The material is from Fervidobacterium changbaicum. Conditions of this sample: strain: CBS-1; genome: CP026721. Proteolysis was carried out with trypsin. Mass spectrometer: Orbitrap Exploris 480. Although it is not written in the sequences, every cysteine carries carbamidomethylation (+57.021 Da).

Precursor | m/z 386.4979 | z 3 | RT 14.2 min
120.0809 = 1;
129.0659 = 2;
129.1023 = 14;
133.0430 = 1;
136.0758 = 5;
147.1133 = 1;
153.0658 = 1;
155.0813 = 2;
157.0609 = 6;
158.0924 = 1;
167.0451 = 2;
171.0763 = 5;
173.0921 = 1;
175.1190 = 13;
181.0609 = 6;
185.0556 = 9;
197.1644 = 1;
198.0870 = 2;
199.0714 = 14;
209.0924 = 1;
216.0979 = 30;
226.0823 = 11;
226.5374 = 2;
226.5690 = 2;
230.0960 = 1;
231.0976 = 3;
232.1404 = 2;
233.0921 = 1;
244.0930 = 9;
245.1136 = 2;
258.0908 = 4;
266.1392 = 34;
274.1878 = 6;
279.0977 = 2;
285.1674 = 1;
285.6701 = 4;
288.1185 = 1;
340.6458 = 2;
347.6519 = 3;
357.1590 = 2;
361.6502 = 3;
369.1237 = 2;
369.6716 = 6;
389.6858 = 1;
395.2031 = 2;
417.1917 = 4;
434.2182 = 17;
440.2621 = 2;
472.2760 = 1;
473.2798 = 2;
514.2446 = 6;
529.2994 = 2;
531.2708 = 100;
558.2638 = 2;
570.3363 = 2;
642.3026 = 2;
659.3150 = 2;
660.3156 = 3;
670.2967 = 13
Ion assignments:
m/z 133.0430: Imm-C(cam)
m/z 136.0758: Imm-Y
m/z 158.0924: y1-17
m/z 175.1190: y1
m/z 185.0556: b2-17
m/z 232.1404: y2
m/z 389.6858: y6-18^2
m/z 395.2031: y3
m/z 558.2638: y4
m/z 659.3150: y5
Suggested sequence: SNCHTYYGR 0.85
PTMs: only the fixed ones
Monoisotopic mass: 1156.4720 Da
Error: -0.1 ppm
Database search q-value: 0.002
Protein match: 2-oxoacid:ferredoxin oxidoreductase subunit beta (CBS1_03135, A0ABX5QQT6)
Position in protein: 201-209
Termini: one end was not made by the enzyme
Residues whose order the peaks leave open: S1-H4